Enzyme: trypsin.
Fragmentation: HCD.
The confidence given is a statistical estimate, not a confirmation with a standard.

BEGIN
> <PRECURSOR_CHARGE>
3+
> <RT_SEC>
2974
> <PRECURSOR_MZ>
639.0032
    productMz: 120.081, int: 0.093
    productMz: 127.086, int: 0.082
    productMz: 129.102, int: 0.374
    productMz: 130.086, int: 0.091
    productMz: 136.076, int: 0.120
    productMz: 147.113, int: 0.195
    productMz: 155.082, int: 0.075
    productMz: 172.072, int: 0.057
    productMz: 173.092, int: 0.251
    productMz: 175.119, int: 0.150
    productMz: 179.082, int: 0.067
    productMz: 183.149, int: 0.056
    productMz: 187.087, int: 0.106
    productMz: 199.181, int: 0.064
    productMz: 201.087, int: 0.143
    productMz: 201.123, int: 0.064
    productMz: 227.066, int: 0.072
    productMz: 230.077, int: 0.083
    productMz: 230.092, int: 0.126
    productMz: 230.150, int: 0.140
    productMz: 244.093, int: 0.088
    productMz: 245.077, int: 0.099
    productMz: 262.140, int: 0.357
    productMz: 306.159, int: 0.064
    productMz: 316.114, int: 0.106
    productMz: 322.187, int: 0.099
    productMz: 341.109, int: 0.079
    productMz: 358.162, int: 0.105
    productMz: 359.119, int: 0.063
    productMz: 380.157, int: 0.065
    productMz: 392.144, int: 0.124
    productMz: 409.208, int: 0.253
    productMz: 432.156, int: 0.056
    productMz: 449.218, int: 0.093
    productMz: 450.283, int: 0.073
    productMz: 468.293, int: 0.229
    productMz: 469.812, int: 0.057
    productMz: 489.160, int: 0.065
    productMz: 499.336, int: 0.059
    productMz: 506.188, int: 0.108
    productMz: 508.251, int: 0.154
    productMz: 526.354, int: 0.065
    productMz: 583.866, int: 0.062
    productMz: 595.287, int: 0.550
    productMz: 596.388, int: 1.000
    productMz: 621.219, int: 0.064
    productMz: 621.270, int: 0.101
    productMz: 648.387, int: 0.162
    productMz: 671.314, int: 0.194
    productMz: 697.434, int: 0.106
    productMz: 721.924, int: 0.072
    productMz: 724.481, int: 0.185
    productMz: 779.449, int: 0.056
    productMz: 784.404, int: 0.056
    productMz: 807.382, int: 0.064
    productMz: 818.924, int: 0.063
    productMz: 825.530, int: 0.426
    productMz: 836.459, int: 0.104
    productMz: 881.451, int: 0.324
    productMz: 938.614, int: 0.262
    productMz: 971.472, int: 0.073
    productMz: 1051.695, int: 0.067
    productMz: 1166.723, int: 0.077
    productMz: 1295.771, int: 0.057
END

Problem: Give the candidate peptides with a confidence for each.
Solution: {"(+43.01)-AEDNFEDIITKPPVRK": "99%"}

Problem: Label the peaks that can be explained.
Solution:
y5: 596.388
y7: 825.530
y1-H2O: 129.102
y8: 938.614
y1: 147.113
y6: 724.481
y11^2: 648.387
int(FED): 392.144
int(EDNF): 506.188
int(EDI): 358.162
y14^2: 836.459
imm(F): 120.081
y1-NH3: 130.086
b2: 244.093
b3-H2O: 341.109
y10: 1166.723
int(PPVR): 450.283
y12^2: 721.924
y9: 1051.695
y9^2: 526.354
b3: 359.119
y10^2: 583.866
y4: 499.336
y8^2: 469.812
y11: 1295.771

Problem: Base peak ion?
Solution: m/z 596.388 corresponds to y5, i.e. the last 5 residues (PPVRK), charge 1+.

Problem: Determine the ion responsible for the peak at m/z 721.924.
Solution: At m/z 721.924 the ion is y12^2, which denotes the last 12 residues (FEDIITKPPVRK), charge 2+.